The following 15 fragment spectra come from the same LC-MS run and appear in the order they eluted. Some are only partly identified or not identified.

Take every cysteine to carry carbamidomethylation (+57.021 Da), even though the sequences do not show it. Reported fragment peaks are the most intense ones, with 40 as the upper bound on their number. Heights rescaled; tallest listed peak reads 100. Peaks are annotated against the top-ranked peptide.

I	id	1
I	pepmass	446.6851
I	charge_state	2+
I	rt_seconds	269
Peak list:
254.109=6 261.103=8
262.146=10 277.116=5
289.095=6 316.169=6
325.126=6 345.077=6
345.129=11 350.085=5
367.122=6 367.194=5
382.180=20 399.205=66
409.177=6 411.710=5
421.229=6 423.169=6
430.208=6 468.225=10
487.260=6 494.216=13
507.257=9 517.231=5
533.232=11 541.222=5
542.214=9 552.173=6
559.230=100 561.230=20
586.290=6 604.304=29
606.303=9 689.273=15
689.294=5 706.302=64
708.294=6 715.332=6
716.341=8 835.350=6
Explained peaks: 262.146 y2+, 399.205 y3+, 559.230 y4+, 706.302 y5+, 835.350 y6+, 382.180 y3-NH3+, 541.222 y4-H2O+, 542.214 y4-NH3+, 689.273 y5-NH3+, 409.177 y6-H2O++, 277.116 int EF
Candidate: GEFCHSR
Chance of being right: 99%
Measured neutral mass: 891.356 Da
Order not fixed by the main ion series: S6-R7

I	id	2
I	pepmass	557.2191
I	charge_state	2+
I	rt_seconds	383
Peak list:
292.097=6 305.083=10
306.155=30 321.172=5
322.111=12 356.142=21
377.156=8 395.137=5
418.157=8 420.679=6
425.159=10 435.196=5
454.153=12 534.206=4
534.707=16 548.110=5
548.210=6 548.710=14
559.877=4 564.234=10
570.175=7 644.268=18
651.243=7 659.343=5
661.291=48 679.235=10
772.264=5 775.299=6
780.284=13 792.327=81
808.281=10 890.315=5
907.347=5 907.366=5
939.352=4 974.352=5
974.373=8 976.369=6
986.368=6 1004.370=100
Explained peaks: 306.155 y2+, 435.196 y3+, 564.234 y4+, 661.291 y5+, 792.327 y6+, 907.366 y7+, 976.369 y8+, 322.111 b3+, 679.235 b6+, 808.281 b7+, 644.268 y5-NH3+, 775.299 y6-NH3+, 890.315 y7-NH3+, 651.243 a6+, 780.284 a7+, 548.210 parent-H2O++, 548.710 parent-NH3++, 356.142 int PEE
Candidate: HS[Dehydrated]DMPEEMR
Chance of being right: 85%
Measured neutral mass: 1112.424 Da
Order not fixed by the main ion series: M8-R9

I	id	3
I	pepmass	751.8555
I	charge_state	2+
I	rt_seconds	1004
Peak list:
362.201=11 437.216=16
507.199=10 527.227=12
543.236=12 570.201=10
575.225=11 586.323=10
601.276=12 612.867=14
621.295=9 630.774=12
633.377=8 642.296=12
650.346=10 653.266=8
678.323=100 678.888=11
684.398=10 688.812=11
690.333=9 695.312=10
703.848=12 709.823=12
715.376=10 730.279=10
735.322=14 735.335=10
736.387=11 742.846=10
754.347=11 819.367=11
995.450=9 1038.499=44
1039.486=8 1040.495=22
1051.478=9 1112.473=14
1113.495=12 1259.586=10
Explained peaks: 1038.499 y9+, 678.323 y12++, 653.266 b6+, 1259.586 b11+, 621.295 y11-NH3++, 742.846 parent-H2O++
Candidate: FPGYGMNVQQHPK
Chance of being right: 30%
Measured neutral mass: 1501.696 Da

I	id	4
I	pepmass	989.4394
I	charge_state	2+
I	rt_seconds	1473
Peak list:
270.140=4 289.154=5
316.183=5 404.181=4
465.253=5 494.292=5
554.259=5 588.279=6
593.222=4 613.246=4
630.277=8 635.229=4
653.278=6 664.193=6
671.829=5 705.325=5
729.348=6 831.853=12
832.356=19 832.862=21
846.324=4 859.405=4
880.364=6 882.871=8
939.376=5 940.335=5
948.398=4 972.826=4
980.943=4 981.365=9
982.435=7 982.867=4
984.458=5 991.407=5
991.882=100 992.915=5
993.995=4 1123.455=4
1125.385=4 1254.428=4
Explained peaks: 289.154 y2+, 404.181 y3+, 630.277 y5+, 880.364 y7+, 1123.455 y9+, 831.853 y14++, 316.183 b3+, 984.458 b9+, 613.246 y5-NH3+, 980.943 parent-NH3++, 832.356 y14++ M+1, 832.862 y14++ M+2
Candidate: TLTPAYHAENYSPEDNR
Chance of being right: 85%
Measured neutral mass: 1976.864 Da
Order not fixed by the main ion series: T1-T3, P4-A8, Y11-S12, P13-E14, N16-R17

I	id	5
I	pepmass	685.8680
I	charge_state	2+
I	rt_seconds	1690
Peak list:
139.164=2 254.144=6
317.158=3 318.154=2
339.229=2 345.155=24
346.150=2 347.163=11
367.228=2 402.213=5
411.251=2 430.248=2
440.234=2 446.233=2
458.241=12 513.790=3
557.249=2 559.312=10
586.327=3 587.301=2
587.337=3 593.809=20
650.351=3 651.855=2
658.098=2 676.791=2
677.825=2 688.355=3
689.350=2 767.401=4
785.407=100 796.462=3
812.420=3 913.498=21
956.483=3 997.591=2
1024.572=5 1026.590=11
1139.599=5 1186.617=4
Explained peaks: 347.163 y3+, 446.233 y4+, 559.312 y5+, 688.355 y6+, 785.407 y7+, 913.498 y8+, 1026.590 y9+, 513.790 y9++, 1186.617 y10+, 593.809 y10++, 650.351 y11++, 345.155 b3+, 458.241 b4+, 586.327 b5+, 812.420 b7+, 1024.572 b9+, 1139.599 b10+, 767.401 y7-H2O+, 440.234 b4-H2O+, 317.158 a3+, 402.213 int CLK
Candidate: ALCLKPEIVN[Deamidated]GR
Chance of being right: 98%
Measured neutral mass: 1369.721 Da
Order not fixed by the main ion series: G11-R12

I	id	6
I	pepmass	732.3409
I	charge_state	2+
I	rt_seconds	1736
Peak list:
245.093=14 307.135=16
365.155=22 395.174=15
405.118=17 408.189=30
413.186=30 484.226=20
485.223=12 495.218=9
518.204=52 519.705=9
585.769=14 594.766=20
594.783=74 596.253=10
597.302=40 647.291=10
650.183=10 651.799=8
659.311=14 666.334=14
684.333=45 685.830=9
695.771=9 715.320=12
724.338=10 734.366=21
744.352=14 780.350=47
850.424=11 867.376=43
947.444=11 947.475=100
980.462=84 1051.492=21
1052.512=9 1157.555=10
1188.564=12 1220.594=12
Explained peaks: 307.135 y2+, 408.189 y3+, 495.218 y4+, 780.350 y7+, 867.376 y8+, 980.462 y9+, 1051.492 y10+, 1188.564 y11+, 594.783 y11++, 413.186 b3+, 484.226 b4+, 597.302 b5+, 684.333 b6+, 1157.555 b11+, 659.311 b12++, 585.769 y11-H2O++, 395.174 b3-H2O+, 666.334 b6-H2O+, 850.424 b8-H2O+
Candidate: FQHALSPSTSTCK
Chance of being right: 99%
Measured neutral mass: 1462.667 Da
Order not fixed by the main ion series: F1-Q2, P7-T9

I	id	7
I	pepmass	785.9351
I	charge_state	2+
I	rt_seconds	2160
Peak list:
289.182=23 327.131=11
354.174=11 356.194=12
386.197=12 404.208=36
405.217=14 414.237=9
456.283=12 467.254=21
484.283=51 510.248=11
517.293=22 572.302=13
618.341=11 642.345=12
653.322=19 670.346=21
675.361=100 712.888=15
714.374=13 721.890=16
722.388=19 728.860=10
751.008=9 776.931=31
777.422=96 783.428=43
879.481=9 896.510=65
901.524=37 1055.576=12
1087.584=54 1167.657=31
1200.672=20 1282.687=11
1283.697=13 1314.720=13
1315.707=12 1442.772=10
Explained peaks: 289.182 y3+, 404.208 y4+, 517.293 y5+, 618.341 y6+, 675.361 y7+, 901.524 y9+, 1087.584 y11+, 1200.672 y12+, 1314.720 y13+, 1442.772 y14+, 721.890 y14++, 484.283 b4+, 670.346 b6+, 783.428 b7+, 896.510 b8+, 1167.657 b11+, 1282.687 b12+, 712.888 b14++, 386.197 y4-H2O+, 354.174 b3-NH3+, 467.254 b4-NH3+, 653.322 b6-NH3+, 879.481 b8-NH3+, 776.931 parent-H2O++, 777.422 parent-NH3++, 722.388 y14++ M+1, 1283.697 b12+ M+1
Candidate: KQNLGELIGTLN[Deamidated]AAK
Chance of being right: 99%
Measured neutral mass: 1569.856 Da
Order not fixed by the main ion series: G5-E6

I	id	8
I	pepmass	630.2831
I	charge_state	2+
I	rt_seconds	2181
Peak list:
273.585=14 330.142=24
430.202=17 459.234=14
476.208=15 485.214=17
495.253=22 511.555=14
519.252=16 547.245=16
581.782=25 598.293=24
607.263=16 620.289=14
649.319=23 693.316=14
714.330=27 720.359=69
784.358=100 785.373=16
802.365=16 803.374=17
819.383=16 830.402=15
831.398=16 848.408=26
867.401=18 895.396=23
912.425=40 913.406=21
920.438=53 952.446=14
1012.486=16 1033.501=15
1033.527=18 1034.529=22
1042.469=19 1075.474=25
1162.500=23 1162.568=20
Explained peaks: 485.214 y3+, 784.358 y6+, 912.425 y7+, 1075.474 y8+, 1162.500 y9+, 476.208 b4+, 547.245 b5+, 649.319 y5-CH4SO+, 720.359 y6-CH4SO+, 895.396 y7-NH3+, 330.142 b3-H2O+, 519.252 a5+
Candidate: PSYQAVEYM[Oxidation]R
Chance of being right: 99%
Measured neutral mass: 1258.552 Da
Order not fixed by the main ion series: V6-E7, Y8-R10

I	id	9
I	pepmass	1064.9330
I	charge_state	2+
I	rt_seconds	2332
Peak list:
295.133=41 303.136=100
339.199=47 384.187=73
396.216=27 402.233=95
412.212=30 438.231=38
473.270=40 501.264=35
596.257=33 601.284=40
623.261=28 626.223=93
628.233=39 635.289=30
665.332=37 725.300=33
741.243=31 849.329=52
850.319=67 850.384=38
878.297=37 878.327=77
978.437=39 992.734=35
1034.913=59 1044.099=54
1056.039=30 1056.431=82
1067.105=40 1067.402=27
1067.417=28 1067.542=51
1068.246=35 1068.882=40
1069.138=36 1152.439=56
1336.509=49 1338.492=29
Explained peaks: 626.223 y4+, 878.327 y6+, 1336.509 y10+, 850.319 y13++, 501.264 b6+, 850.384 b9+, 978.437 b10+, 412.212 b5-H2O+, 473.270 a6+, 1056.431 parent-NH3++
Candidate: GSSVVAYEGQSWHDYCFH
Chance of being right: 70%
Measured neutral mass: 2127.851 Da

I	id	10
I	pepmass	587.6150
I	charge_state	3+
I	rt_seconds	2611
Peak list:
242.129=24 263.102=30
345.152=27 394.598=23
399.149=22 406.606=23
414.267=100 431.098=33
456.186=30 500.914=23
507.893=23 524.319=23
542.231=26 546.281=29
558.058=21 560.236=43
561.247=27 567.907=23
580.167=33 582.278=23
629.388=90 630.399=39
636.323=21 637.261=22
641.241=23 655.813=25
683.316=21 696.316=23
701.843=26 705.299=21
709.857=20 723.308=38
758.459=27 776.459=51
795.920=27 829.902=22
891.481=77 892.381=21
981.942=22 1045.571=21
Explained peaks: 414.267 y4+, 629.388 y6+, 776.459 y7+, 891.481 y8+, 345.152 b3+, 560.236 b5+, 723.308 b6+, 758.459 y7-H2O+, 636.323 y11-NH3++, 456.186 b4-NH3+, 542.231 b5-H2O+, 705.299 b6-H2O+, 263.102 int FD
Candidate: NFT[Dehydrated]QSYFDFSKPGIK
Chance of being right: 65%
Alternatives: NFTQS[Dehydrated]YFDFSKPGIK, 20%
Measured neutral mass: 1759.823 Da

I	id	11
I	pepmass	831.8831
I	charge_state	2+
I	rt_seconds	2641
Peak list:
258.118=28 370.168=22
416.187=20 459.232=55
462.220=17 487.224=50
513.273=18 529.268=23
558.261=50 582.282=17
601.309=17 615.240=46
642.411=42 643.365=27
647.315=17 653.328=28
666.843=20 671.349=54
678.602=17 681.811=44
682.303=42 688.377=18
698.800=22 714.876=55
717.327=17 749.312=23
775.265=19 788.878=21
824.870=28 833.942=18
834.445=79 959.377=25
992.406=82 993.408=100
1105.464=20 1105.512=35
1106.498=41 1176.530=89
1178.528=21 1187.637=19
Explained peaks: 462.220 y4+, 992.406 y8+, 1105.512 y9+, 1176.530 y10+, 681.811 y11++, 717.327 y12++, 487.224 b5+, 558.261 b6+, 671.349 b7+, 653.328 b7-H2O+, 459.232 a5+, 416.187 int SAAW, 615.240 int PCIEN[Deamidated], 993.408 y8+ M+1
Candidate: ASAAWALCPCIEN[Deamidated]AK
Chance of being right: 60%
Measured neutral mass: 1661.752 Da

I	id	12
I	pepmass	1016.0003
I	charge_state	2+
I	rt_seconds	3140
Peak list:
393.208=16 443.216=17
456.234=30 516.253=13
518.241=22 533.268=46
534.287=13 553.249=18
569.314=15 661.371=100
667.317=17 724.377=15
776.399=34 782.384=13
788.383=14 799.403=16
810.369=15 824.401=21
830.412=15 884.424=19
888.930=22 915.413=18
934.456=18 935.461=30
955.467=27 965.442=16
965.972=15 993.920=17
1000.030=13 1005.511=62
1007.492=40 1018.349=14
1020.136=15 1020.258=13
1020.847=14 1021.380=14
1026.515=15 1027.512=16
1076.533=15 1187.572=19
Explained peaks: 533.268 y4+, 661.371 y5+, 776.399 y6+, 934.456 y8+, 1005.511 y9+, 1076.533 y10+, 667.317 y12++, 788.383 y14++, 456.234 b5+, 569.314 b6+, 955.467 b9+, 1026.515 b10+, 516.253 y4-NH3+, 830.412 y7-NH3+, 1187.572 y11-NH3+, 1007.492 parent-NH3++, 1027.512 b10+ M+1
Candidate: AALAELEEQAASADKPNFR
Chance of being right: 90%
Measured neutral mass: 2029.986 Da
Order not fixed by the main ion series: A1-E5, E8-Q9, S12-A13, P16-R19

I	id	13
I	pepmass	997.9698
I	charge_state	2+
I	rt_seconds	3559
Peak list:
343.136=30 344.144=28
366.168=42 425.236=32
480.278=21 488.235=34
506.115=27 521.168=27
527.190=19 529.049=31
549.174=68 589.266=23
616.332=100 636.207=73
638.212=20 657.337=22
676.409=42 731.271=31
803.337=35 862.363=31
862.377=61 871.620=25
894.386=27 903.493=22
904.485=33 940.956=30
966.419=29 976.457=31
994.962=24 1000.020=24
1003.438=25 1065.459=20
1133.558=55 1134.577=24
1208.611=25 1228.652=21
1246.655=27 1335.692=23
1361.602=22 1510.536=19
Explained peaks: 488.235 y4+, 616.332 y5+, 903.493 y8+, 1133.558 y10+, 1246.655 y11+, 549.174 b4+, 636.207 b5+, 862.377 b7+, 1228.652 y11-H2O+, 731.271 b6-H2O+, 1361.602 b12-H2O+
Candidate: DCCISLLTESSLKPTDR
Chance of being right: 90%
Measured neutral mass: 1993.925 Da
Order not fixed by the main ion series: D1-I4, T8-E9, S10-L12, P14-R17

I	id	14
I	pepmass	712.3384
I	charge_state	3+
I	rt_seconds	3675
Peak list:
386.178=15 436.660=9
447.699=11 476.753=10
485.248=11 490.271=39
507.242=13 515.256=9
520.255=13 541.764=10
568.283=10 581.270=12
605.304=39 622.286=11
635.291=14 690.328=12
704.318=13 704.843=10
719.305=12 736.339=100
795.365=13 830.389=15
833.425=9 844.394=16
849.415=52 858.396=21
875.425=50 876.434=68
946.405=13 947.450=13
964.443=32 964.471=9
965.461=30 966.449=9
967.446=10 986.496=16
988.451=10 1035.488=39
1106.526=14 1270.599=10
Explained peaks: 490.271 y4+, 605.304 y5+, 736.339 y6+, 849.415 y7+, 964.471 y8+, 1035.488 y9+, 1106.526 y10+, 858.396 b8+, 515.256 b9++, 719.305 y6-NH3+, 568.283 b5-H2O+, 541.764 b10-H2O++, 635.291 b12-NH3++, 386.178 int FTH, 485.248 int VFTH
Candidate: TVFTHGSQK[Carbamyl]AADIMDAMLR
Chance of being right: 40%
Measured neutral mass: 2133.993 Da

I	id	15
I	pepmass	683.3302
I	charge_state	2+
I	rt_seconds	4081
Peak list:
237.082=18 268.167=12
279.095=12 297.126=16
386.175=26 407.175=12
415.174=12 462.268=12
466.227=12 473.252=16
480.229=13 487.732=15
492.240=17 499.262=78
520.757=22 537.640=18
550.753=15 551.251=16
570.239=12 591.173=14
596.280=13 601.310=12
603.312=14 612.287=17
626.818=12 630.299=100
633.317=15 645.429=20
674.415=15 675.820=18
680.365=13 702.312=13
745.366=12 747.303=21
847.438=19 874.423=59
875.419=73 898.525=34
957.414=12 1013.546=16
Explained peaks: 492.240 y4+, 386.175 b3+, 499.262 b4+, 630.299 b5+, 874.423 b7+, 279.095 y2-NH3+, 612.287 b5-H2O+
Candidate: THFLMPFPVNY
Chance of being right: 75%
Measured neutral mass: 1364.646 Da

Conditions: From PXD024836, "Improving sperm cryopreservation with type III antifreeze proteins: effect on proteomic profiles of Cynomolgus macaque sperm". Recorded for this sample: organism: Macaca fascicularis; material: sperm. Protease used: trypsin. Instrument: timsTOF Pro.